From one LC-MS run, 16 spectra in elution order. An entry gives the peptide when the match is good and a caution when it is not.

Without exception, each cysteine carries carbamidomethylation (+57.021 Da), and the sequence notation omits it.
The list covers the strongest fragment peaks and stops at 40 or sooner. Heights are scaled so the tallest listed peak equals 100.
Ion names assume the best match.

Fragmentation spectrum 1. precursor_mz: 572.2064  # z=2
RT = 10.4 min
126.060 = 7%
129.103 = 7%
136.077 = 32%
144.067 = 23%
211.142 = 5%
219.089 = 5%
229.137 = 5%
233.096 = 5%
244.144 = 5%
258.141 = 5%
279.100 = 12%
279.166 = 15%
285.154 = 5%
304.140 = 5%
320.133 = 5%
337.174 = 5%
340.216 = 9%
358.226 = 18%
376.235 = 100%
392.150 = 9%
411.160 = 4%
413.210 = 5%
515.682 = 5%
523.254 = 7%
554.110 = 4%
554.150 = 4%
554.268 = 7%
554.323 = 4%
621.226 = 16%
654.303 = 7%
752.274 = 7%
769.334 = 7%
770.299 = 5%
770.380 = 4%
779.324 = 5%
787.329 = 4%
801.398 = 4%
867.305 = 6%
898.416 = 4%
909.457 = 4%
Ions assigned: 129.103: y1-H2O; 136.077: Y immonium; 392.150: b3; 515.682: y8^2+; 523.254: y5-H3PO4; 621.226: y5; 654.303: y6-H3PO4; 752.274: y6; 769.334: y7-H3PO4; 867.305: y7
Possible sequences:
#1 (+42.01)-AYDMGYSS(+79.97)K (0.60)
#2 (+42.01)-AYDMGYS(+79.97)SK (0.35)
These differ only in where the modification sits.

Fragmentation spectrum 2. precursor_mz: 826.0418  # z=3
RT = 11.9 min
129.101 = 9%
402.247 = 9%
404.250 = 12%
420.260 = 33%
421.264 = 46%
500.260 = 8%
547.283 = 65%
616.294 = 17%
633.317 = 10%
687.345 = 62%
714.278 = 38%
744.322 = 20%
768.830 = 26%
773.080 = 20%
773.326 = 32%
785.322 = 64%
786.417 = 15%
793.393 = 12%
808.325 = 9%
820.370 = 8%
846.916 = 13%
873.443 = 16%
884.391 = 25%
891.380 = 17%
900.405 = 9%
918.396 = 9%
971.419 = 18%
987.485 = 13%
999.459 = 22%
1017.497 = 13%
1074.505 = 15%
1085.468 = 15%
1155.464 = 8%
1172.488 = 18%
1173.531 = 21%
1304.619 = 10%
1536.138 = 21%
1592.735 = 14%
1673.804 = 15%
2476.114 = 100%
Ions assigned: 547.283: y5; 616.294: y6-H3PO4; 687.345: y7-H3PO4; 714.278: y6; 785.322: y7; 786.417: y8-H3PO4; 793.393: precursor-H3PO4^3+; 820.370: precursor-NH3^3+; 873.443: y9-H3PO4; 884.391: y8; 900.405: b8-H2O; 918.396: b8; 971.419: y9; 987.485: y10-H3PO4; 999.459: b9-H2O; 1074.505: y11-H3PO4; 1085.468: y10; 1155.464: y11-NH3; 1172.488: y11; 1173.531: b11-H2O; 1304.619: b12; 1592.735: b15; 1673.804: b16-H2O; 2476.114: precursor
Possible sequences:
#1 EKLEEDSSVSSLSNSVAS(+79.97)PSTSR (0.90)
Calculated mass: 2475.1014 Da
Residues whose order the peaks leave open: E1-S8, V9-L12, P19-R23

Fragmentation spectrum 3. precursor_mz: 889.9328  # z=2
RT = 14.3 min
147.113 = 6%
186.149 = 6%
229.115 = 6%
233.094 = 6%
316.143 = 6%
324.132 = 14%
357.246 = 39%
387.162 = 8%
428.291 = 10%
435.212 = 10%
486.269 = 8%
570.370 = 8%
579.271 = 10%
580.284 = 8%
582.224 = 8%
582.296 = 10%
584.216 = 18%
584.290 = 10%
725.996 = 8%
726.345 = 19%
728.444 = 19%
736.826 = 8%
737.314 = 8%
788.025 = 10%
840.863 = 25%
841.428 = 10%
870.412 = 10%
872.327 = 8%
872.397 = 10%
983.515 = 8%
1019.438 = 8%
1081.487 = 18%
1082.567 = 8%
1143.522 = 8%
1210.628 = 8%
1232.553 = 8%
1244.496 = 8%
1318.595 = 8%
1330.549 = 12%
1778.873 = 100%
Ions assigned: 147.113: y1; 229.115: b2; 357.246: y3; 428.291: y4; 570.370: y6; 728.444: y8; 983.515: y11-H3PO4; 1081.487: y11; 1082.567: y12-H3PO4; 1210.628: y13-H3PO4; 1778.873: precursor
Possible sequences:
#1 EVIEQVS(+79.97)GEGTAAAPLK (0.98)
Calculated mass: 1777.8499 Da
Residues whose order the peaks leave open: E1-V2, I3-V6, S7-E9, G10-T11, P15-L16

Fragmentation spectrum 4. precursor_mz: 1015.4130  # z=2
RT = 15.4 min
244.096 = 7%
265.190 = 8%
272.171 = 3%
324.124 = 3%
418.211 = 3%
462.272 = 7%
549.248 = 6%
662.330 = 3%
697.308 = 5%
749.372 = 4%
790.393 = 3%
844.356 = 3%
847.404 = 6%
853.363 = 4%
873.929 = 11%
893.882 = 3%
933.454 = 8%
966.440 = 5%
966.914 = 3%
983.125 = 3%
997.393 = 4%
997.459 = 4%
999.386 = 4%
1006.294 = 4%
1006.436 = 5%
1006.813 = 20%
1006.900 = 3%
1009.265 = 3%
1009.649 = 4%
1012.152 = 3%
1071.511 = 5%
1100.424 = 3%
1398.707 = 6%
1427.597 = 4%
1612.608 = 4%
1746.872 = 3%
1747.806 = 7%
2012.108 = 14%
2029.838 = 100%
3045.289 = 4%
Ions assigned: 244.096: b2; 418.211: y3; 549.248: y4; 662.330: y5; 749.372: y6; 844.356: y15^2+; 893.882: y16^2+; 933.454: y8; 966.440: precursor-H3PO4^2+; 999.386: b10-H3PO4; 1006.436: precursor-H2O^2+; 1006.900: precursor-NH3^2+; 1100.424: y9; 1612.608: b15; 2029.838: precursor
Possible sequences:
#1 NEVGGEQESS(+79.97)PSSLMNER (0.70)
#2 NEVGGEQES(+79.97)SPSSLMNER (0.20)
These differ only in where the modification sits.

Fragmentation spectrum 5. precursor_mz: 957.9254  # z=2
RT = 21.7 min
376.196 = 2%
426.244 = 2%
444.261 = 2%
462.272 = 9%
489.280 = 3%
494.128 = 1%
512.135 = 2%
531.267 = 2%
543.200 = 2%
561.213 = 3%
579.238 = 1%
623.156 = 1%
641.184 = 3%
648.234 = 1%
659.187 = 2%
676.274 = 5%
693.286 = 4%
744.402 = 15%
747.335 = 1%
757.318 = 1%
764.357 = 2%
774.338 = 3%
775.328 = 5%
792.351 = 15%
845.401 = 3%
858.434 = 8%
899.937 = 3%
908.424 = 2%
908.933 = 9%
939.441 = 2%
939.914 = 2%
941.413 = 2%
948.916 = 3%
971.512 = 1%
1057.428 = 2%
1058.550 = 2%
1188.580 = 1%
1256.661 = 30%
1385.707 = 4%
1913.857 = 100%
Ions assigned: 376.196: y3; 489.280: y4; 512.135: b5-H2O; 561.213: b6-H3PO4; 641.184: b6-H2O; 659.187: b6; 744.402: y7; 858.434: y8; 908.933: precursor-H3PO4^2+; 948.916: precursor-H2O^2+; 971.512: y9; 1057.428: b10; 1058.550: y10; 1256.661: y12; 1385.707: y13
Possible sequences:
#1 S(+79.97)SSSTEPTSLNPSALSNR (0.25)
#2 SSS(+79.97)STEPTSLNPSALSNR (0.25)
#3 SS(+79.97)SSTEPTSLNPSALSNR (0.20)
#4 SSSS(+79.97)TEPTSLNPSALSNR (0.15)
#5 none of these (0.15)
These differ only in where the modification sits.

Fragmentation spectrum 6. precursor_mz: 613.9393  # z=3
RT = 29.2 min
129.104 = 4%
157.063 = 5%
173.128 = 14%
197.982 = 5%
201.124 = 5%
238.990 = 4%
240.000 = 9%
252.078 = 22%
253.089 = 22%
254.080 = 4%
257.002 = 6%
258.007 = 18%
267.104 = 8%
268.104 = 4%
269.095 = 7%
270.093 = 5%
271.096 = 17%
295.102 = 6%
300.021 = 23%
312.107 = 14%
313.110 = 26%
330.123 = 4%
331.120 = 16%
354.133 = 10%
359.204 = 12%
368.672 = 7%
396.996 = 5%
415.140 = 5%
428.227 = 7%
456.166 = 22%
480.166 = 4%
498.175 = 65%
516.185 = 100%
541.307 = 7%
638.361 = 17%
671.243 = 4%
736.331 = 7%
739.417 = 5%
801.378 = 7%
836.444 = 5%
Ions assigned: 173.128: a2; 201.124: b2; 359.204: y3; 368.672: y6^2+; 428.227: y4-H3PO4; 541.307: y5-H3PO4; 638.361: y6-H3PO4; 671.243: b6-NH3; 736.331: y6; 739.417: y7-H3PO4; 801.378: b7
Possible sequences:
#1 SLEDENISDTPLS(+79.97)PSR (0.90)
Calculated mass: 1838.7935 Da
Residues whose order the peaks leave open: S1-L2, E3-I7, S8-T10, P11-S13, P14-R16

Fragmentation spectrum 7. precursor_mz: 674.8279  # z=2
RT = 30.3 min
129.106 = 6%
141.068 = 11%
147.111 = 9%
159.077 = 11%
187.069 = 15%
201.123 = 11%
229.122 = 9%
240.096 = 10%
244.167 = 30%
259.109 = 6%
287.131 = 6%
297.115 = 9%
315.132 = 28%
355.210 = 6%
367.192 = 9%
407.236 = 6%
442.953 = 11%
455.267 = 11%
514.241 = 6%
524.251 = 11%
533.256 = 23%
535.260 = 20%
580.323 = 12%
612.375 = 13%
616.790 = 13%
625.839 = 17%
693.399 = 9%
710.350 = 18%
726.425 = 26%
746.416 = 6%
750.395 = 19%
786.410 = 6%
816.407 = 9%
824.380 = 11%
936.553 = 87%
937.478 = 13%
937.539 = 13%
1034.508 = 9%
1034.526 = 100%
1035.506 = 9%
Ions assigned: 147.111: y1; 159.077: a2; 187.069: b2; 244.167: y2; 287.131: a3; 297.115: b3-H2O; 315.132: b3; 524.251: y4; 612.375: y6-H3PO4; 625.839: precursor-H3PO4^2+; 710.350: y6; 726.425: y7-H3PO4; 824.380: y7; 936.553: y9-H3PO4; 937.478: y8; 1034.526: y9
Possible sequences:
#1 GEQPLNSVS(+79.97)LPK (0.95)
#2 GEQPLNS(+79.97)VSLPK (0.05)
These differ only in where the modification sits.
Calculated mass: 1347.6435 Da
Residues whose order the peaks leave open: G1-E2, S7-V8, S9-L10

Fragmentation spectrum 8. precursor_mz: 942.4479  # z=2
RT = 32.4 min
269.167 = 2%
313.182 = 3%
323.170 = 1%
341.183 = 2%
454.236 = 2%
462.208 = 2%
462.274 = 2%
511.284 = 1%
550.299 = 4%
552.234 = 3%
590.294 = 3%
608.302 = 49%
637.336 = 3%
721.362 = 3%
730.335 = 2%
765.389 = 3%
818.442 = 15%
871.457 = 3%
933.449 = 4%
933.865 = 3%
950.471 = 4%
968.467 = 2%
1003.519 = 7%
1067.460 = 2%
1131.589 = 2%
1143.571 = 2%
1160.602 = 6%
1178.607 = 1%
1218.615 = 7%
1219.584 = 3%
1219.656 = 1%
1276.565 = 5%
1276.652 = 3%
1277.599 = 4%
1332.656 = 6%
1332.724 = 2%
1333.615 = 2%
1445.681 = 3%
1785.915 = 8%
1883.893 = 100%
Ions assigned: 341.183: b4-H3PO4; 454.236: y4; 552.234: b5; 590.294: y6-H2O; 608.302: y6; 818.442: y8; 933.449: precursor-H2O^2+; 968.467: b10-H3PO4; 1003.519: y10; 1131.589: y11; 1178.607: b12-H3PO4; 1218.615: y12; 1332.656: y13; 1883.893: precursor
Possible sequences:
#1 TS(+79.97)GLLNSQGQPIPGSGYK (0.55)
#2 T(+79.97)SGLLNSQGQPIPGSGYK (0.30)
These differ only in where the modification sits.

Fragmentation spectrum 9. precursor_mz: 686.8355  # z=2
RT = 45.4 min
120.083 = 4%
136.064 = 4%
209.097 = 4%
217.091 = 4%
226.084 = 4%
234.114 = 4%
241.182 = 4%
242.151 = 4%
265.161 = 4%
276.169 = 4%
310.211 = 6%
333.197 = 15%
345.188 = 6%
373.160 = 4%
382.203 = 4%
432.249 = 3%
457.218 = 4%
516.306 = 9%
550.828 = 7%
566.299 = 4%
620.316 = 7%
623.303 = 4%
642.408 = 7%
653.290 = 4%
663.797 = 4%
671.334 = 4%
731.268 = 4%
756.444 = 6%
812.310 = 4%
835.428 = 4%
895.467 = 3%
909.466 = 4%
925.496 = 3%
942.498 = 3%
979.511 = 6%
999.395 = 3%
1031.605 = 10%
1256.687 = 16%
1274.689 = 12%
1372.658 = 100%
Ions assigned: 120.083: F immonium; 333.197: y2; 516.306: y8^2+; 642.408: y5; 731.268: b6; 756.444: y6; 942.498: b9-H3PO4; 1031.605: y8
Possible sequences:
#1 S(+79.97)SSFKNPIVWK (0.50)
#2 SSS(+79.97)FKNPIVWK (0.35)
#3 SS(+79.97)SFKNPIVWK (0.05)
These differ only in where the modification sits.

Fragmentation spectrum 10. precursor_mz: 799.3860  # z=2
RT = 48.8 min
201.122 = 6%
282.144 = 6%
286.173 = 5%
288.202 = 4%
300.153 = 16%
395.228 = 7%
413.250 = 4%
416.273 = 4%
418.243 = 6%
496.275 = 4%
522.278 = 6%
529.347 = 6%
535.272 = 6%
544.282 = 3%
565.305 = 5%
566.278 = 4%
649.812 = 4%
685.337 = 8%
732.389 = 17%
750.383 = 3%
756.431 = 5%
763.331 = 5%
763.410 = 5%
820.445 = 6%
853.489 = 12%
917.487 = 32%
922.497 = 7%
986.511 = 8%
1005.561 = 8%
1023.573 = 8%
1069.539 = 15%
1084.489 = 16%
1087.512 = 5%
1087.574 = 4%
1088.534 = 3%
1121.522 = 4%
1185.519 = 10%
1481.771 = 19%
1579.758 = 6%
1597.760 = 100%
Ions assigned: 201.122: a2; 282.144: b3-H2O; 286.173: int(ALT); 288.202: y2; 300.153: b3; 395.228: b4-H2O; 496.275: b5-H2O; 529.347: y4; 544.282: y10-H3PO4^2+; 649.812: y11^2+; 685.337: y12^2+; 750.383: precursor-H3PO4^2+; 756.431: y7-CH4SO; 763.410: y6; 820.445: y7; 853.489: y8-CH4SO; 917.487: y8; 986.511: y9-H3PO4; 1084.489: y9; 1087.574: y10-H3PO4; 1185.519: y10; 1597.760: precursor
Possible sequences:
#1 EVALTS(+79.97)PGSM(+15.99)LQLR (0.99)
Calculated mass: 1596.7583 Da
Residues whose order the peaks leave open: E1-V2, S9-M10, L11-Q12, L13-R14

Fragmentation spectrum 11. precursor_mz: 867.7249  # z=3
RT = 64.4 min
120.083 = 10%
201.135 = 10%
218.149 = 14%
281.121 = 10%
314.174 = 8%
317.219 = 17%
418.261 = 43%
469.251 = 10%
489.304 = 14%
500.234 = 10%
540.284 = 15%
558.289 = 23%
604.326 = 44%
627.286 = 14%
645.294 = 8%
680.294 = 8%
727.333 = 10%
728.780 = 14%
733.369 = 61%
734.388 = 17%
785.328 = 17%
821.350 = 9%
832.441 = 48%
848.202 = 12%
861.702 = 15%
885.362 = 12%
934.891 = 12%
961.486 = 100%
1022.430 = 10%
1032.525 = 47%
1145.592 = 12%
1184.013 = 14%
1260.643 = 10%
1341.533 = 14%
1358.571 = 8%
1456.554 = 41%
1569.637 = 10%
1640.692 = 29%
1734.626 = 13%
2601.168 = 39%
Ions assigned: 218.149: y2; 317.219: y3; 418.261: y4; 489.304: y5; 540.284: b7-H2O; 558.289: b7; 604.326: y6; 733.369: y7; 832.441: y8; 961.486: y9; 1022.430: y19^2+; 1032.525: y10; 1145.592: y11; 1260.643: y12; 1341.533: b14; 1358.571: b15-H3PO4; 1456.554: b15; 1569.637: b16; 1640.692: b17; 2601.168: precursor
Possible sequences:
#1 AGSGATLSQSNS(+79.97)EADLAEVEDATVAK (0.35)
#2 AGSGATLSQS(+79.97)NSEADLAEVEDATVAK (0.35)
#3 AGSGATLS(+79.97)QSNSEADLAEVEDATVAK (0.15)
#4 none of these (0.15)
These differ only in where the modification sits.

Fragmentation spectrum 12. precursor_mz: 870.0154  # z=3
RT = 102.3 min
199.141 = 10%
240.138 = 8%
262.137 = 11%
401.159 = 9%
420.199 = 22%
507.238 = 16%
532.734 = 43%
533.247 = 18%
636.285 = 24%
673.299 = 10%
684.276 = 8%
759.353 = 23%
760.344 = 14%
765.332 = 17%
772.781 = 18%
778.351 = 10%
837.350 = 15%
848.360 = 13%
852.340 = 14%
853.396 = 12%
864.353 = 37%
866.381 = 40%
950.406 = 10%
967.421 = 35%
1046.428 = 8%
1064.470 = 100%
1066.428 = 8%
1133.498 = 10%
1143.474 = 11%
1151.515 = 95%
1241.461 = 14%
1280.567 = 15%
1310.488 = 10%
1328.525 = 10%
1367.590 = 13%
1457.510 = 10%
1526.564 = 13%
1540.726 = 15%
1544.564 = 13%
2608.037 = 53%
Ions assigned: 262.137: y2; 507.238: y5; 532.734: y10^2+; 636.285: y6; 759.353: b8; 765.332: y7; 837.350: precursor-H3PO4^3+; 848.360: y8-H2O; 864.353: precursor-NH3^3+; 866.381: y8; 950.406: y9-NH3; 967.421: y9; 1064.470: y10; 1133.498: y11-H2O; 1143.474: b12-H3PO4; 1151.515: y11; 1241.461: b12; 1280.567: y12; 1310.488: b13-H2O; 1367.590: y13; 1457.510: b14; 1526.564: b15-H2O; 1544.564: b15; 2608.037: precursor
Possible sequences:
#1 AVGEDSTVS(+79.97)ADESESPTTEESSADK (0.75)
#2 AVGEDS(+79.97)TVSADESESPTTEESSADK (0.10)
#3 none of these (0.15)
These differ only in where the modification sits.

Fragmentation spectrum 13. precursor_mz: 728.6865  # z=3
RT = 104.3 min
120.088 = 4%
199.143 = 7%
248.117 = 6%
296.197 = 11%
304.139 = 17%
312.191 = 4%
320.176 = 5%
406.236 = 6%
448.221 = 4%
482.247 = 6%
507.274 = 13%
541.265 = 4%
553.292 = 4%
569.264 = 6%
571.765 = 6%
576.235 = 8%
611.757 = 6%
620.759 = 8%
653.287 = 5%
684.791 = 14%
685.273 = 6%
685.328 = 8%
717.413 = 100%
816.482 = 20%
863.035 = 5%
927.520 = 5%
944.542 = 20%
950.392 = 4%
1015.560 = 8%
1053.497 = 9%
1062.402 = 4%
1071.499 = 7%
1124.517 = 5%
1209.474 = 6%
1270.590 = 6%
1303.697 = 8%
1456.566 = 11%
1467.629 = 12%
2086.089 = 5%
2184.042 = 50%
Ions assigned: 304.139: b3-H3PO4; 312.191: int(PLT); 406.236: y4; 507.274: y5; 569.264: b5-H3PO4; 571.765: b11-H3PO4^2+; 576.235: b10-H2O^2+; 611.757: b11-H2O^2+; 620.759: b11^2+; 684.791: b12^2+; 685.328: b13-H3PO4^2+; 717.413: y7; 816.482: y8; 927.520: y9-NH3; 944.542: y9; 950.392: b8-H2O; 1015.560: y10; 1071.499: b10-H3PO4; 1270.590: b12-H3PO4; 1303.697: y13; 1467.629: b13; 2184.042: precursor
Possible sequences:
#1 S(+79.97)PHQHTLSNSAQVPLTSTAK (0.90)
Calculated mass: 2183.0372 Da
Residues whose order the peaks leave open: S1-L7, S8-S10, P14-L15, S17-K20

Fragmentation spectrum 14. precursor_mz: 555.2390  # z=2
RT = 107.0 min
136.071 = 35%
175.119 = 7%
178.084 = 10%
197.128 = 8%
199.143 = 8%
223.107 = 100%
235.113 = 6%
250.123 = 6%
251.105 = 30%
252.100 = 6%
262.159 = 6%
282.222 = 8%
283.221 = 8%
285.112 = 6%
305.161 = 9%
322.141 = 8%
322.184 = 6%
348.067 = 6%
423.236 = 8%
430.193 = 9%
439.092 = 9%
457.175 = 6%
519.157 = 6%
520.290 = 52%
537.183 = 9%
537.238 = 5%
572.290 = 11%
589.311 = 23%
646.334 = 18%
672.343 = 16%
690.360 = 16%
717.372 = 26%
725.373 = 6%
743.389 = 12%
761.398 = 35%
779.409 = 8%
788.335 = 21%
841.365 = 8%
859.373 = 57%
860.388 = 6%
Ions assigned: 175.119: y1; 223.107: a2; 251.105: b2; 305.161: y2-NH3; 322.141: b3; 322.184: y2; 423.236: y3; 430.193: y7^2+; 520.290: y4; 589.311: y5-H3PO4; 690.360: y6-H3PO4; 761.398: y7-H3PO4; 788.335: y6; 841.365: y7-H2O; 859.373: y7
Possible sequences:
#1 SYATS(+79.97)PTFR (0.98)
Calculated mass: 1108.4590 Da
Residues whose order the peaks leave open: S1-Y2, T4-S5

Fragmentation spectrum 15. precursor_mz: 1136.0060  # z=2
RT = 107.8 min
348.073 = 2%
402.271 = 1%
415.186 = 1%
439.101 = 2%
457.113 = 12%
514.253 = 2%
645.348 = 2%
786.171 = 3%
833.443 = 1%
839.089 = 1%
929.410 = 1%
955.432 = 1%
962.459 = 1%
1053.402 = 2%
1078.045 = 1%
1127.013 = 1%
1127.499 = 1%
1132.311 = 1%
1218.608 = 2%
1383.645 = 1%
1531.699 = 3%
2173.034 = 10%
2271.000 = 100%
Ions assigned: 402.271: y4; 415.186: b4; 514.253: b5; 645.348: y7; 833.443: y9; 955.432: b9-H3PO4; 1053.402: b9; 1127.013: precursor-H2O^2+; 1127.499: precursor-NH3^2+; 1218.608: y13; 1531.699: y16-H3PO4; 2271.000: precursor
Possible sequences:
#1 VAEDVKS(+79.97)EDGAQESTGADAAKI (0.90)
Calculated mass: 2269.9951 Da
Residues whose order the peaks leave open: V1-D4, K6-D9, G10-E13, S14-T15, G16-D18, A19-I22

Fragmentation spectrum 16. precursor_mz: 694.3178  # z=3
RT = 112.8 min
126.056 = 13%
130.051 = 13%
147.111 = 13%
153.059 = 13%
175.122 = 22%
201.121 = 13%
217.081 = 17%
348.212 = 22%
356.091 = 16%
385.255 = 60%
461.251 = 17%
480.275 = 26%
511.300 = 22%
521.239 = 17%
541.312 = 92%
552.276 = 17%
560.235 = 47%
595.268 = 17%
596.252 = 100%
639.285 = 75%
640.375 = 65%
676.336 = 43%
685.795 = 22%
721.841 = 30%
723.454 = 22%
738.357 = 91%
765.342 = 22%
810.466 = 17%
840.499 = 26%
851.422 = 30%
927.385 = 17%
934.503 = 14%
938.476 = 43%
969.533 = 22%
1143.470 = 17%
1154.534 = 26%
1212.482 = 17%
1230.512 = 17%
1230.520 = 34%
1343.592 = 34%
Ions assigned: 175.122: y1; 217.081: int(SE); 385.255: y3; 541.312: y5-H3PO4; 639.285: y5; 640.375: y6-H3PO4; 721.841: b13^2+; 738.357: y6; 765.342: b14^2+; 840.499: y8-H3PO4; 851.422: y7; 927.385: b8; 938.476: y8; 969.533: y9-H3PO4; 1143.470: b10; 1154.534: y10; 1212.482: b11-H2O; 1230.512: b11; 1343.592: b12
Possible sequences:
#1 KHEEAATCSESLVSS(+79.97)PLR (0.95)
Calculated mass: 2079.9296 Da
Residues whose order the peaks leave open: K1-C8, S9-E10, P16-L17

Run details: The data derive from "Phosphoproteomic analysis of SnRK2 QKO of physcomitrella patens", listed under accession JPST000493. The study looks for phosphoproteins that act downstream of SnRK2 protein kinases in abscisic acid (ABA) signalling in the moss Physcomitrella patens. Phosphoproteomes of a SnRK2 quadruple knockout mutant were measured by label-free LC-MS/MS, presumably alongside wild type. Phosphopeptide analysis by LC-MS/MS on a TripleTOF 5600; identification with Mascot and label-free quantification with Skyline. Recorded for this sample: organism: Physcomitrella patens. enzyme=trypsin. The instrument in this experiment was TripleTOF 5600.